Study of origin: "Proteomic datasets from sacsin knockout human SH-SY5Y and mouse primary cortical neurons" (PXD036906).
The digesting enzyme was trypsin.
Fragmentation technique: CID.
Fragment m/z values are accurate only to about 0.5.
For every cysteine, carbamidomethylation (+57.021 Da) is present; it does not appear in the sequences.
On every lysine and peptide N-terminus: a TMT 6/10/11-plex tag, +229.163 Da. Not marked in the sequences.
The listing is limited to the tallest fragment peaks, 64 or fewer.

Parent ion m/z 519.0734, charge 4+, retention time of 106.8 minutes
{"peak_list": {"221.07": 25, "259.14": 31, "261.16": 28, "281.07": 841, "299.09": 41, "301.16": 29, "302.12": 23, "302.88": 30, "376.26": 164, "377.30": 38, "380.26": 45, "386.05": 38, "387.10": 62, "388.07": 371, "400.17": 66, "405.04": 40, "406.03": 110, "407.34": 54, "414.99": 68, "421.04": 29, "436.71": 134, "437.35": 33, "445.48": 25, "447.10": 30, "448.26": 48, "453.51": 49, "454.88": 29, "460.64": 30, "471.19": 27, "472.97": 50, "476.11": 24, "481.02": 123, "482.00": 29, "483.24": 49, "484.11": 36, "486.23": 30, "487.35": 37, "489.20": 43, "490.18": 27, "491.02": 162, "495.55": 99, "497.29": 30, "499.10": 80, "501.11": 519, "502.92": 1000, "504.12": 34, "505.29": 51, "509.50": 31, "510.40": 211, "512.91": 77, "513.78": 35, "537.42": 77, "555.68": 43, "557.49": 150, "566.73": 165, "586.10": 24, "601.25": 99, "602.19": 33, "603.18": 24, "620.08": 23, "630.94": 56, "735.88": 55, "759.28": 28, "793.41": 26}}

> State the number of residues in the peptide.
A total of 14 residues.

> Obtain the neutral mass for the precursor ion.
2072.264 Da, the result of (m/z minus 1.00728) times 4.

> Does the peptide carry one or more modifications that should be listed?
None to report.

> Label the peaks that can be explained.
376.26 is y(1)+ +K, 481.02 is y(6)++, 601.25 is y(8)++ +QL, 436.71 is b(6)++, 501.11 is b(7)++ +Q, 557.49 is b(8)++ +L, 377.30 is y(1)+ iso1

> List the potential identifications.
STLEVLQLFPINIK
Est. probability: 99%
Close rivals: none

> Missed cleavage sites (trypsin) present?
None.

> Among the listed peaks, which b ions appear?
b6, b7 and b8.

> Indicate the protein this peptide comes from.
E3 ubiquitin-protein ligase UBR4 (Ubr4, A2AN08), residues 2137 to 2150.